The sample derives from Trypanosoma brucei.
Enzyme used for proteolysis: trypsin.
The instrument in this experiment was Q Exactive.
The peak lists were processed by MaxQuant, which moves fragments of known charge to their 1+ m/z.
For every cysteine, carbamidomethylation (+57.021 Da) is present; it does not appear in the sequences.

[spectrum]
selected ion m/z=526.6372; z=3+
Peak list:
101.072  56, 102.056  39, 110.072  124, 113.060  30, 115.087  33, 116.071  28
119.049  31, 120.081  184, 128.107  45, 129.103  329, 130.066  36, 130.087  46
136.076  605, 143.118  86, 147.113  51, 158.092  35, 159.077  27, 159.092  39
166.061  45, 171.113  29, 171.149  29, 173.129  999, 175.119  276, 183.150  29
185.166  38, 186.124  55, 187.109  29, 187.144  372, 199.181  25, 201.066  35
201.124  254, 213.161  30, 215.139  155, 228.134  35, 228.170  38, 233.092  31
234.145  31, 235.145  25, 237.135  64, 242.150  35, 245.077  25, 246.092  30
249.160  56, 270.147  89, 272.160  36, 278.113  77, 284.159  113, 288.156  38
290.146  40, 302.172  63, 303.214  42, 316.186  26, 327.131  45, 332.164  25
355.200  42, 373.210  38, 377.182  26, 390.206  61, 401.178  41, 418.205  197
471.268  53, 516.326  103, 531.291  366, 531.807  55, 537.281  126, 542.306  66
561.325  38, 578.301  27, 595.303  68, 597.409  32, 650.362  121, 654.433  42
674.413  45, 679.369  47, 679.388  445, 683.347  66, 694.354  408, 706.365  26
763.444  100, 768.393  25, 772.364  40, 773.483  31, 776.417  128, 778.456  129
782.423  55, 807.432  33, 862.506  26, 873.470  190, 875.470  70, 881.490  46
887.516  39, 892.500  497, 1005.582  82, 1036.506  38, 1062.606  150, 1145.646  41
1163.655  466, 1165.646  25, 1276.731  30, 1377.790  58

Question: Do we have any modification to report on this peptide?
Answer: No reportable modification.

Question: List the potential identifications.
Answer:
1. SITLTGINVYNVKR | 0.99

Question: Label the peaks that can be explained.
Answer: 175.119 is y1, 303.214 is y2, 516.326 is y4, 679.388 is y5, 778.456 is y6, 892.500 is y7, 1005.582 is y8, 1062.606 is y9, 531.807 is y9^2+, 1163.655 is y10, 1276.731 is y11, 1377.790 is y12, 201.124 is b2, 302.172 is b3, 158.092 is y1-NH3, 875.470 is y7-NH3, 1145.646 is y10-H2O, 284.159 is b3-H2O, 173.129 is a2, 143.118 is int GI-CO, 159.077 is int TG, 171.113 is int GI, 187.144 is int IT-CO, 215.139 is int IT, 228.134 is int IN, 228.170 is int VK, 272.160 is int LTG, 278.113 is int YN, 316.186 is int TLT, 373.210 is int TLTG, 377.182 is int NVY, 136.076 is imm Y

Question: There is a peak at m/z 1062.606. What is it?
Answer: Assignment for m/z 1062.606: y9, i.e. the last 9 residues (GINVYNVKR), charge 1+.

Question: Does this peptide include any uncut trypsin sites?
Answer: Uncut after K13; total 1.